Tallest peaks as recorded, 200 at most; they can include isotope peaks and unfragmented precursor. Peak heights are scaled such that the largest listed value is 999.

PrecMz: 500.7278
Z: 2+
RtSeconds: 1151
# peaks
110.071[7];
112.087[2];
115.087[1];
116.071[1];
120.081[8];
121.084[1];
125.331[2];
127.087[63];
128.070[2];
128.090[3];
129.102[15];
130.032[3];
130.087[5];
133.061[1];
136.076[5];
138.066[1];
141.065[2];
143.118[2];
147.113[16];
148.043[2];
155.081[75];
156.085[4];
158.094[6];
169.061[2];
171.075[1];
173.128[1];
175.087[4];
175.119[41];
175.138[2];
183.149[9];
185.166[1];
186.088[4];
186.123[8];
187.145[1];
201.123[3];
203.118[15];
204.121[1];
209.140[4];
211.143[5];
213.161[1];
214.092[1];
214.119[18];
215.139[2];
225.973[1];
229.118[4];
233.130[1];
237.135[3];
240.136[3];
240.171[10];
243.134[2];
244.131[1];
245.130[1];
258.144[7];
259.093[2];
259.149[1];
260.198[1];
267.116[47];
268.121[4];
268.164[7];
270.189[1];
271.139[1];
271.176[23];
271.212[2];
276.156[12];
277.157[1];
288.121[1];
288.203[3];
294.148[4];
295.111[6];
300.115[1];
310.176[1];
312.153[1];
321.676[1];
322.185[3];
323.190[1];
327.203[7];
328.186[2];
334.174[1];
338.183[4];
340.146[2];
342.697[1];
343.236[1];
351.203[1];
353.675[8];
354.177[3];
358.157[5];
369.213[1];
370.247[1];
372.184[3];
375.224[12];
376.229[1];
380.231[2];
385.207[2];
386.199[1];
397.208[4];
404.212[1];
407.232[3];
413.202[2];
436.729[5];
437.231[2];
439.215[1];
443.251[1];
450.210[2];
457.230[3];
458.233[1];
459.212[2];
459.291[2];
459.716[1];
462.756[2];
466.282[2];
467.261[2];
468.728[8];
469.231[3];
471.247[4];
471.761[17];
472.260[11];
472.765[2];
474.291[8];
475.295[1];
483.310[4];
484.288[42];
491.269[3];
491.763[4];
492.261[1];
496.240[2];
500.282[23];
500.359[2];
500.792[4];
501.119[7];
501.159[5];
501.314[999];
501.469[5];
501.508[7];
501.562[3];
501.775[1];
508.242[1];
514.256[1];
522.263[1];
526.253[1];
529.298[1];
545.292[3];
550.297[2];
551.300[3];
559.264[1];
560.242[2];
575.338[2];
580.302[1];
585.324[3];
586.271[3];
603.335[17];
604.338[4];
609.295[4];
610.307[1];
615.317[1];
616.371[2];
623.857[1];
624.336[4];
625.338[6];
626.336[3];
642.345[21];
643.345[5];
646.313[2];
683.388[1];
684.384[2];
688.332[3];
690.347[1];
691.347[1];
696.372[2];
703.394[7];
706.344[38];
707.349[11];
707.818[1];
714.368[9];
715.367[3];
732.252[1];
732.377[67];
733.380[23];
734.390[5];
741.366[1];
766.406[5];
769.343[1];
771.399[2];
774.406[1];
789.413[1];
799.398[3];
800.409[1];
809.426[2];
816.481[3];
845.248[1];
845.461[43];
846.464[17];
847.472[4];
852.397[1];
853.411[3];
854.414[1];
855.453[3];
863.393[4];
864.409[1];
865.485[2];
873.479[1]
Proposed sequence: M[Oxidation]FPSDLM[Oxidation]K
Conf.: 0.99
Runners-up: nothing close
Modifications: oxidation on M1 and oxidation on M7 | Backbone bonds with an ion: 7 of 7 | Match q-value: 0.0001 | Order not fixed by the main ion series: none
Explained peaks: {"120.081": "immonium F", "121.084": "immonium F 13C", "129.102": "y1-H2O", "130.087": "y1-NH3", "147.113": "y1", "267.116": "a2", "268.121": "a2 13C", "294.148": "y2", "295.111": "b2", "321.676": "y6-CH4SO 2+", "343.236": "y3-CH4SO", "353.675": "y6 2+", "354.177": "y6 2+ 13C", "407.232": "y3", "468.728": "precursor-CH4SO 2+", "469.231": "precursor-CH4SO 2+ 13C", "522.263": "y4", "545.292": "y5-CH4SO", "609.295": "y5", "642.345": "y6-CH4SO", "643.345": "y6-CH4SO 13C", "688.332": "y6-H2O", "706.344": "y6", "707.349": "y6 13C", "789.413": "y7-CH4SO", "853.411": "y7", "854.414": "y7 13C"}

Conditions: Species: Scophthalmus maximus. Recorded for this sample: material: liver lipid droplets; time: 48 hours post-injection; treatment: PBS injection (control). The enzyme used for digestion was trypsin. Acquisition: HCD on Q Exactive HF.